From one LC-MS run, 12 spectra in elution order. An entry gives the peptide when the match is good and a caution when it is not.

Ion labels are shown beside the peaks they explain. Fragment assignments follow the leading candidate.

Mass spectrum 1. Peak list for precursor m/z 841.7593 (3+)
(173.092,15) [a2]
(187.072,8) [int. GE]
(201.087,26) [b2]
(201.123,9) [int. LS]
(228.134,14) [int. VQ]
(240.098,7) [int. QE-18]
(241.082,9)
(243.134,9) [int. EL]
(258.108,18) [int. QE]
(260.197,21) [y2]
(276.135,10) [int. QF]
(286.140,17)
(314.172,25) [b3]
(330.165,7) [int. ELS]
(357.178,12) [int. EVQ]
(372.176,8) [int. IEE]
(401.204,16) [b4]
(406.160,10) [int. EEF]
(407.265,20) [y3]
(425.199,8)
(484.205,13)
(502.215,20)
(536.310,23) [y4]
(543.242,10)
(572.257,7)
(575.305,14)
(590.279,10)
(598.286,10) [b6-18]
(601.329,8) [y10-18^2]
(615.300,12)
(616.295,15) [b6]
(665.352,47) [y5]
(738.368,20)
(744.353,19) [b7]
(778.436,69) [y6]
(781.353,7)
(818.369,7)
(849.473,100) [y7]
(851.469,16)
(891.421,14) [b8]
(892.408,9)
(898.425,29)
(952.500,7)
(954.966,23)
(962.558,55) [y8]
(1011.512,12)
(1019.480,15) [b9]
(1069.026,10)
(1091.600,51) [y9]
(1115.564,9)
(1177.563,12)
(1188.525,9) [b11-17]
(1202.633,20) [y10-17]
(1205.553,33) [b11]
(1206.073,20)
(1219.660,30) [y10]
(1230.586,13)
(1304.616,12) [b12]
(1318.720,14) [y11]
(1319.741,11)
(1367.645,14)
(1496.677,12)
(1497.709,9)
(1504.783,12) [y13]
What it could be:
1. AELSSQQFQGEVQELAIEEFLK, 0.99
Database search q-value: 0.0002
Observed mass: 2522.256 Da
Probable second peptide in the scan: LGDTDLIAEVEHDYTIYGEELK/3 at m/z 841.74, with 286.140 -> b3, 502.215 -> b5, 575.305 -> y5, 615.300 -> b6, 738.368 -> y6, 952.500 -> y8, 1115.564 -> y9, 1230.586 -> y10, 1367.645 -> y11

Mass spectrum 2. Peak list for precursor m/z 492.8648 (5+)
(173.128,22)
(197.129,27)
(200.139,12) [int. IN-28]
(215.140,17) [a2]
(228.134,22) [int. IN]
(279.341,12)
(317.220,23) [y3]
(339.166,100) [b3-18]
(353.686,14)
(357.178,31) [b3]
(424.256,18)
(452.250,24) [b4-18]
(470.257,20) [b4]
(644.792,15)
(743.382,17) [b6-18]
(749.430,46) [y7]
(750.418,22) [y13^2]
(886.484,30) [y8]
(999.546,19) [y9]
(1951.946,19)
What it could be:
1. EINLYQSLLNLC[Carbamidomethyl]LHEGFVGIK, 0.90
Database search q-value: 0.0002
Observed mass: 2459.288 Da

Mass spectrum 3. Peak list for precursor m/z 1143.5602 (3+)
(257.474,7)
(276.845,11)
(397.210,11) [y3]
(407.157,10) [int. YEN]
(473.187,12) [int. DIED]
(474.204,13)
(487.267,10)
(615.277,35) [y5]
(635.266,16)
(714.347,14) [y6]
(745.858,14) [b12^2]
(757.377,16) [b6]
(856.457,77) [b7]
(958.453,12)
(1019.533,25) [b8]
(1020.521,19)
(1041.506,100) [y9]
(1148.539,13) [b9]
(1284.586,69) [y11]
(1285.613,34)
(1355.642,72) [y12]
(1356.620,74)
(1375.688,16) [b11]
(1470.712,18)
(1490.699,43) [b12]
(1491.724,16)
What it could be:
1. RTEIQEVYENIDIEDLIANEPMVVSMSYK, 0.90
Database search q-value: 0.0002
Protein's organism: Helicobacter pylori
Observed mass: 3427.659 Da

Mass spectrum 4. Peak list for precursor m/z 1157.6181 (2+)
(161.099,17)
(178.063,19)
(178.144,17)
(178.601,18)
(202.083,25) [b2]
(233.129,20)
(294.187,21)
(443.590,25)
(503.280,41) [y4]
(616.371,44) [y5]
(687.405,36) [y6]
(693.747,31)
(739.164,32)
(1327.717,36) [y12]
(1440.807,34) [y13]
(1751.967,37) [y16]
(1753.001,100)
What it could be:
1. SNTPYPTLLNDNALLALLQDK, 0.90
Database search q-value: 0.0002
Protein's organism: Helicobacter pylori
Observed mass: 2313.222 Da

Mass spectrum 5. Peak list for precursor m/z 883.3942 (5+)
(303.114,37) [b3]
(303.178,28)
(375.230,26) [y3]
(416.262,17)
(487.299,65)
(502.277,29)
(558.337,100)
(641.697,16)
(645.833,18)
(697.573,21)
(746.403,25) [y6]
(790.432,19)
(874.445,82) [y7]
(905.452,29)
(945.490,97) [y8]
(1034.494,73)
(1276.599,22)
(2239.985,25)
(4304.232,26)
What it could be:
1. MGNANM[Oxidation]IDSMVHDGLWDAFNDYHM[Oxidation]GITADNVAQAYHISR, 0.20
2. MGNANM[Oxidation]IDSM[Oxidation]VHDGLWDAFNDYHMGITADNVAQAYHISR, 0.20
3. MGNANMIDSM[Oxidation]VHDGLWDAFNDYHM[Oxidation]GITADNVAQAYHISR, 0.15
Observed mass: 4411.935 Da

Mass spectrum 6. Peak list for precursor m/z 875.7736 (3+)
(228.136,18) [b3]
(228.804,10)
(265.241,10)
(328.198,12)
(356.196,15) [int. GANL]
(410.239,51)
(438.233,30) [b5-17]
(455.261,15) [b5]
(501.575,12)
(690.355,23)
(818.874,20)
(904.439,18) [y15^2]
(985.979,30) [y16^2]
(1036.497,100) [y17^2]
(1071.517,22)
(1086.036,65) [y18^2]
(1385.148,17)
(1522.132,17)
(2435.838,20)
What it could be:
1. VGANLVTYGVGTDFLYNFFERSR, 0.60
Observed mass: 2624.299 Da

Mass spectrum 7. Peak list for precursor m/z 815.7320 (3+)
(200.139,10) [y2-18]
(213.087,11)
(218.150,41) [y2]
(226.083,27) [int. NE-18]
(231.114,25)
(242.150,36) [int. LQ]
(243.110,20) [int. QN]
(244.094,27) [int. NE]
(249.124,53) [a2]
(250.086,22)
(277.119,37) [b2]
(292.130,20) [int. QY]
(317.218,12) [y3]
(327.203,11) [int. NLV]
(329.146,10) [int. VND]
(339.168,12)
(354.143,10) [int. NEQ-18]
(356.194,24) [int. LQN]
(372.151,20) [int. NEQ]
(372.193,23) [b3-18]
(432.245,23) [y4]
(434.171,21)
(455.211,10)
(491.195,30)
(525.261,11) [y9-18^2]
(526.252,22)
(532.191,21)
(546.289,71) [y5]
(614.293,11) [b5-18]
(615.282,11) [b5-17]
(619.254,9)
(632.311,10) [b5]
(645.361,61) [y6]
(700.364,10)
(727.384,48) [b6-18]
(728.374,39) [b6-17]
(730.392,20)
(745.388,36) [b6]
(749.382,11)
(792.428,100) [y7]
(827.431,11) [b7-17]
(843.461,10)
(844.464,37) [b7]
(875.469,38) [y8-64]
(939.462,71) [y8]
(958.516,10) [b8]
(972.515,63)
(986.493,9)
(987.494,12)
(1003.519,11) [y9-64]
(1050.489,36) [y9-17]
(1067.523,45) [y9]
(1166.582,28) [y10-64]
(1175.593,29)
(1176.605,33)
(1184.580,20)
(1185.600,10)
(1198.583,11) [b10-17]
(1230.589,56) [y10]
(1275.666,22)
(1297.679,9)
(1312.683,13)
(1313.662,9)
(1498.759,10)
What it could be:
1. EFLQNLVNEQYQM[Oxidation]FVNDVAK, 0.99
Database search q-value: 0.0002
Observed mass: 2444.174 Da

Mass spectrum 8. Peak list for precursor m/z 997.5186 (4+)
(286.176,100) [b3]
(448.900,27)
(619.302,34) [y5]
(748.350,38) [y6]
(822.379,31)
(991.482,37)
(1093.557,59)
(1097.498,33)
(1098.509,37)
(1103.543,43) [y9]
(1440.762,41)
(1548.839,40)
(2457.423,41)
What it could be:
1. SVVLPGVEGEFGVLYGHSNM[Oxidation]ITLLQAGVIEIETENQK, 0.60
Observed mass: 3986.045 Da

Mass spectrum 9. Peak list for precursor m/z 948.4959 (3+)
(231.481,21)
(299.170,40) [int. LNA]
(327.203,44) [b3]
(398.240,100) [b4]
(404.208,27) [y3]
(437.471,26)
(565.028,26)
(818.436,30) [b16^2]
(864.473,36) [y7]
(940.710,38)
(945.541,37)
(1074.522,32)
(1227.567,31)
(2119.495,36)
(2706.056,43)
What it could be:
1. VLNALGEPIDGKGEIETNEFSLIEQK, 0.60
Observed mass: 2842.466 Da

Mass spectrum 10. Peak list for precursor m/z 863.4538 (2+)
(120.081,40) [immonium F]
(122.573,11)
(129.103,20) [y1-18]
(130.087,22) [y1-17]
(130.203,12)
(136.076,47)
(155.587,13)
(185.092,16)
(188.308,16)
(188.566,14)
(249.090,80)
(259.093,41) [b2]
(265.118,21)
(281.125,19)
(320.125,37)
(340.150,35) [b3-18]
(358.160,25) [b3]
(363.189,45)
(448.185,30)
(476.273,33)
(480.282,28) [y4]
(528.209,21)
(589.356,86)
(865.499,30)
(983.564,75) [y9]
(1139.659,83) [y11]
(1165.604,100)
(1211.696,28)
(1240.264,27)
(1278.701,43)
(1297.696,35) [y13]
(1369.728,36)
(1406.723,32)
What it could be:
1. EEVASAGVFAATIFVSK, 0.90
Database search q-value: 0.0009
Protein's organism: Helicobacter pylori
Observed mass: 1724.893 Da
Probable second peptide in the scan: M[Oxidation]TAQLDNAYILLTDK/2 at m/z 863.44, with 249.090 -> b2, 320.125 -> b3, 363.189 -> y3, 448.185 -> b4, 476.273 -> y4, 589.356 -> y5, 865.499 -> y7, 1165.604 -> y10, 1278.701 -> y11

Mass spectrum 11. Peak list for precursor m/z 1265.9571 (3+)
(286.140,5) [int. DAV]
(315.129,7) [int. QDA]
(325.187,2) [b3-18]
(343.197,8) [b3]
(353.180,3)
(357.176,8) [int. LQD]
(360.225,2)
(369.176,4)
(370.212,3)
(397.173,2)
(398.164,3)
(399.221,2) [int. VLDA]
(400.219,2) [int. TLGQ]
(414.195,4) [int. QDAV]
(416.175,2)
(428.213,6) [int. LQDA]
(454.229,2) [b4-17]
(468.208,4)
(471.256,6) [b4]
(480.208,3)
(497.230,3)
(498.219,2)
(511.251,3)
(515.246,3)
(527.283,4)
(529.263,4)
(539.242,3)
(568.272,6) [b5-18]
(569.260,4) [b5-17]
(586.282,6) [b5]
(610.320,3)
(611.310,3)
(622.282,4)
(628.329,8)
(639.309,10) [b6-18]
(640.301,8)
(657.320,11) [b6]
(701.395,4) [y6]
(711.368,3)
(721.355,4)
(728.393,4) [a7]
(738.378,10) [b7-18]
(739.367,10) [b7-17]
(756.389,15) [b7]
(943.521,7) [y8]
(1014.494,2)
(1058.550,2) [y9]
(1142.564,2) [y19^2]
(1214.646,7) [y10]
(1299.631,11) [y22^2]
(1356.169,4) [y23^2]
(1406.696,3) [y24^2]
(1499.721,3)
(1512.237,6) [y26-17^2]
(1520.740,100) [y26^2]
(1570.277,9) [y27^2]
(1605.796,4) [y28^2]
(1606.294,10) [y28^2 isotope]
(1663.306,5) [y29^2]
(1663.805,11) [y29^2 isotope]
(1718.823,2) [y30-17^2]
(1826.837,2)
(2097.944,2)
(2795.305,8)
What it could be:
1. TQLQDAVPMTLGQEFETYALMVDRDIEQVLDAR, 0.85
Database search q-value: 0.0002
Protein's organism: Helicobacter pylori
Observed mass: 3794.849 Da

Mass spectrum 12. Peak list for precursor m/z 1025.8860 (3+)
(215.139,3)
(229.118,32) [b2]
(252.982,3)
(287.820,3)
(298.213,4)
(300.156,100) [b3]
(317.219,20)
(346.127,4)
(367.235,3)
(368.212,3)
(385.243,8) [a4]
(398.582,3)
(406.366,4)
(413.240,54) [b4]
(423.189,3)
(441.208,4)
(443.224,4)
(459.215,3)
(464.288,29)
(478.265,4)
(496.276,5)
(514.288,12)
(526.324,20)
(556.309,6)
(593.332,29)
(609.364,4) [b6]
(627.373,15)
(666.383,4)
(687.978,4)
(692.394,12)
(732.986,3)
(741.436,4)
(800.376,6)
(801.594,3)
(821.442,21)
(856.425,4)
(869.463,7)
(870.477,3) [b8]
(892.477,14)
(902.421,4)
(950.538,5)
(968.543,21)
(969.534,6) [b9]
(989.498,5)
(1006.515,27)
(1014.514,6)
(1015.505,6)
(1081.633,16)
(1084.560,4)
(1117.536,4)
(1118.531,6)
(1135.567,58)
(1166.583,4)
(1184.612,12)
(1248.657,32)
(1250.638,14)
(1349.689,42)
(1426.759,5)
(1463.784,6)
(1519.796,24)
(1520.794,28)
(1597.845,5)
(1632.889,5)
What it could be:
1. IDAIVPFNVLGLEDFEC[Carbamidomethyl]IVSVELDKLK, 0.60
Observed mass: 3074.636 Da

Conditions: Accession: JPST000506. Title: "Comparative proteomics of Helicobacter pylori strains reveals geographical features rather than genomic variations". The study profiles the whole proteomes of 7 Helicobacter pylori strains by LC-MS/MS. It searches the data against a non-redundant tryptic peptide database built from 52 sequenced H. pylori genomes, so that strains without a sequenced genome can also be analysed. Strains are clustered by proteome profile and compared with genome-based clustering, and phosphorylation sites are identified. Experimental condition: organism: Helicobacter pylori. The peptides come from proteins digested with trypsin.